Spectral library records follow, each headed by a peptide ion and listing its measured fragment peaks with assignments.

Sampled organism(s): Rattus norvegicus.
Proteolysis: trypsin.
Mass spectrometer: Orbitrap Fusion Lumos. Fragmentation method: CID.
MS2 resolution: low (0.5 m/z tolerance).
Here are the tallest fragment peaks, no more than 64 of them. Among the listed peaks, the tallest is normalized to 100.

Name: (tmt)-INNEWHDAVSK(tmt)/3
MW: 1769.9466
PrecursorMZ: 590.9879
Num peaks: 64
253.1 4
307.4 3
324.2 6
363.9 3
375.3 3
376.3 12 y1
413.9 9
434.6 3
443.3 18 y6++
443.9 4
447.4 3
462.4 4
463.3 61 y2
464.3 6 y2 13C
489.9 3
498.4 16
503.3 8
512.4 29 b6++
513.8 3
527.2 4
527.8 5
534.0 3
536.3 22 y7++
537.0 6
541.2 7
542.0 6
560.7 3
561.5 8
562.4 35 y3
563.4 4 y3 13C
569.9 100 b7++
571.3 4 b3
573.2 7
575.0 4
579.0 8
582.5 4
585.1 23 precursor-H2O+++
605.4 69 b8++
631.6 5
632.4 4
633.4 36 y4
634.4 9 y4 13C
641.0 13
645.9 4
655.0 45 b9++
689.4 21 b10-H2O++
690.4 5
698.4 8 b10++
699.2 6
700.3 40 b4
701.3 7 b4 13C
744.4 3
748.4 41 y5
749.4 9 y5 13C
789.6 3
806.9 4
807.6 9
826.4 5
827.4 4
885.6 8 y6
886.5 31 b5
887.4 9 b5 13C
944.5 8
945.4 3
ID confidence: almost certain